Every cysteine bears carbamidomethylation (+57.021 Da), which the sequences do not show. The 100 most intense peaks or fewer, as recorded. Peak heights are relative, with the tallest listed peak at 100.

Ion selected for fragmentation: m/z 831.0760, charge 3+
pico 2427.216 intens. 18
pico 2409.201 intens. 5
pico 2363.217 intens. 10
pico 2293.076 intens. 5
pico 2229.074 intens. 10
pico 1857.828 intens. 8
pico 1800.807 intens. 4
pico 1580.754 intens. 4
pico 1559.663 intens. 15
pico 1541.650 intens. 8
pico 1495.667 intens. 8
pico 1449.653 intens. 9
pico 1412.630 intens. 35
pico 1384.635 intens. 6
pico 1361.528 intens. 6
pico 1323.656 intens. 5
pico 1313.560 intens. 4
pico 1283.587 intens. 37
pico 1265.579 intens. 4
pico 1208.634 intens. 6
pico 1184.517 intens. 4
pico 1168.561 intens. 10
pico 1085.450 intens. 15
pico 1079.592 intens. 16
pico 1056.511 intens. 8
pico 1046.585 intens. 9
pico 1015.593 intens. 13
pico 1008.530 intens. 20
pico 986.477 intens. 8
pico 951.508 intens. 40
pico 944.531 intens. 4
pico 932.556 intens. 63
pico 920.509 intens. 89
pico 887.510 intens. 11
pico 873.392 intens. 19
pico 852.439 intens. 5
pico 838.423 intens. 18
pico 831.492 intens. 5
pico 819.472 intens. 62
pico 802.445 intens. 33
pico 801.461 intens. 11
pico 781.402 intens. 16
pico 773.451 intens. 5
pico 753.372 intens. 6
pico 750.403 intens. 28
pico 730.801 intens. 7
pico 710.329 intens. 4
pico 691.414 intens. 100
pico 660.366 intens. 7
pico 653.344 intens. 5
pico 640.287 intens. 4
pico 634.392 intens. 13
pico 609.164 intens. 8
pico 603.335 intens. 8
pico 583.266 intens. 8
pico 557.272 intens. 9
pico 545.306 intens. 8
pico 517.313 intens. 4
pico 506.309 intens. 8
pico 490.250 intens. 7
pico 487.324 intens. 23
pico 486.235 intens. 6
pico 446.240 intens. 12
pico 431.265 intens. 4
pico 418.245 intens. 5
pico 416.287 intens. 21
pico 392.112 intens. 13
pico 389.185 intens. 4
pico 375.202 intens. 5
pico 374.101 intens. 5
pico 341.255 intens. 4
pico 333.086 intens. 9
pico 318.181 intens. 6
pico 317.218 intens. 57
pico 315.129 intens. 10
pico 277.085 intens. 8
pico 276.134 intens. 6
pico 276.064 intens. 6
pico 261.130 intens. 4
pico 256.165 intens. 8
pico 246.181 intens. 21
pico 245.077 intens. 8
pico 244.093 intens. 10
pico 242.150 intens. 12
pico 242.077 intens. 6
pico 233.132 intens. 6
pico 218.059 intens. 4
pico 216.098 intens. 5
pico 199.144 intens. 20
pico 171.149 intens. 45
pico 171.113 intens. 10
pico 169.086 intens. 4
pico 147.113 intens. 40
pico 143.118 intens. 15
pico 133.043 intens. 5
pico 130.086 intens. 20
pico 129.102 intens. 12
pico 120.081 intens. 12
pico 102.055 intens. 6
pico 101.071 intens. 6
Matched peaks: 147.11 (y(1)); 246.18 (y(2)); 317.22 (y(3)); 416.29 (y(4)); 487.32 (y(5)); 634.39 (y(6)); 691.41 (y(7)); 819.47 (y(8)); 932.56 (y(9)); 1079.59 (y(10)); 1208.63 (y(11)); 1323.66 (y(12)); 2293.08 (y(21)); 199.14 (b(2)); 256.17 (b(3)); 506.31 (b(5)); 653.34 (b(6)); 781.40 (b(7)); 838.42 (b(8)); 951.51 (b(9)); 1008.53 (b(10)); 1168.56 (b(11)); 1283.59 (b(12)); 1412.63 (b(13)); 1559.66 (b(14)); 1800.81 (b(16)); 1857.83 (b(17)); 129.10 (y(1)-H2O); 130.09 (y(1)-NH3); 802.45 (y(8)-NH3); 1015.59 (y(10)-CH4SO); 2229.07 (y(21)-CH4SO); 887.51 (b(9)-CH4SO); 944.53 (b(10)-CH4SO); 1265.58 (b(12)-H2O); 1495.67 (b(14)-CH4SO); 1541.65 (b(14)-H2O); 171.15 (a(2)); 1384.64 (a(13)); 143.12 (int GI-CO); 171.11 (int GI); 218.06 (int GC); 242.15 (int LQ); 245.08 (int DE); 276.06 (int CD); 276.13 (int GFA); 277.09 (int EM[+15.9949]); 318.18 (int FAV); 333.09 (int GCD); 374.10 (int DEM[+15.9949]-H2O); 375.20 (int GFAV); 389.19 (int M[+15.9949]LQ); 392.11 (int DEM[+15.9949]); 446.24 (int LQGF); 101.07 (imm(Q)); 102.06 (imm(E)); 120.08 (imm(F)); 133.04 (imm(C(cam)))
Best candidate: VVGIHM[+15.9949]QGLGCDEM[+15.9949]LQGFAVAVK
Probability correct: 0.99
Modifications: oxidation on M6 and oxidation on M14
Elemental formula: C107H175N29O33S3
Precursor error: -0.3 ppm
Intensity explained: 71%
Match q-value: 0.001
Protein match: Glutathione reductase, mitochondrial (GSR, P00390)
Location: 474-496
Taxon: Homo sapiens
Residues the ladder does not order: I4-H5

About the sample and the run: Organism: Homo sapiens. Experimental condition: strain: U2OS; material: cell lysate pull-down (bound fraction); extract: nanotrap immunoprecipitation. Digestion enzyme: trypsin. Measurements were performed with Q Exactive HF as the instrument. Fragment peaks have been charge-reduced to 1+ wherever their charge could be determined.